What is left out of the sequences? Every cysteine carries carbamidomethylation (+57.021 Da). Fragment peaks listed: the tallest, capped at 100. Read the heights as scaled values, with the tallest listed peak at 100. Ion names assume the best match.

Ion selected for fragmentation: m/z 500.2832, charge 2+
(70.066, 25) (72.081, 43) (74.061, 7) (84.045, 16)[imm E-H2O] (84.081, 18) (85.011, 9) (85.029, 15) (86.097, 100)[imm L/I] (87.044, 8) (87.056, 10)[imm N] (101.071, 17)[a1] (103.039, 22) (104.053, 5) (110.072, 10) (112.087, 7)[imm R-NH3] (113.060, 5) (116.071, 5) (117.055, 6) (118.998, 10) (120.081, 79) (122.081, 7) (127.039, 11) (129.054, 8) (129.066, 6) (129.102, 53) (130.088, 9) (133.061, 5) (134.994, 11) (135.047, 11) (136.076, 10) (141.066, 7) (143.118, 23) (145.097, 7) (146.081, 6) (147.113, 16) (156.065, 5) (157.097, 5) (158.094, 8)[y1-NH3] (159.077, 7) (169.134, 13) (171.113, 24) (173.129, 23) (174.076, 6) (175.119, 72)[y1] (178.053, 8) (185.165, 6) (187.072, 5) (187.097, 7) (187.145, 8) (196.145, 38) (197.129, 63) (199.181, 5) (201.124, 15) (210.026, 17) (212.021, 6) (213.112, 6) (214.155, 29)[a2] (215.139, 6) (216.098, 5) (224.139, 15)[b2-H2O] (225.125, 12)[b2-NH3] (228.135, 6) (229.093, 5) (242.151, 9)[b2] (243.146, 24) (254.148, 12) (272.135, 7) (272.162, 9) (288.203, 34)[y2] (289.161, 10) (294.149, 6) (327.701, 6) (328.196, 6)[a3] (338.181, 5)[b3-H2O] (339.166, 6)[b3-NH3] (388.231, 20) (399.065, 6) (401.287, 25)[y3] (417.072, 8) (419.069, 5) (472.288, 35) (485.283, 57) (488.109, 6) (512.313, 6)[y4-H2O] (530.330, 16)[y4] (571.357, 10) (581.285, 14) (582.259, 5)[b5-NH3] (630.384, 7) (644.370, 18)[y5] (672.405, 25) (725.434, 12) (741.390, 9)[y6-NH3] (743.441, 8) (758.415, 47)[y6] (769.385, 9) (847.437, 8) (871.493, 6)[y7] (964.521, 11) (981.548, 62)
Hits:
#1 QLNNELLR, 99%
Chemical formula: C42H74N14O14 | Explained intensity: 30% | Protein: Cytoplasmic export protein 1 (CEX1, Q12453) | Protein positions: 419-426 | Protein's organism: Saccharomyces cerevisiae | Measured neutral mass: 998.552 Da

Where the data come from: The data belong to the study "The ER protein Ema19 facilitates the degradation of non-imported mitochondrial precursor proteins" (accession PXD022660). Species listed for the study: Chlamydomonas reinhardtii and Saccharomyces cerevisiae. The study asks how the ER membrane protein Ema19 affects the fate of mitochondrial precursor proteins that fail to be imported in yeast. Experimental condition: material: cell lysate; medium: full medium with 2% glucose; extract: GFP-Trap co-immunoprecipitation, on-bead tryptic digest. Digestion enzyme: trypsin. Data were collected on Q Exactive HF. Processing: isotope clusters collapsed and converted to charge 1; other peaks left as measured.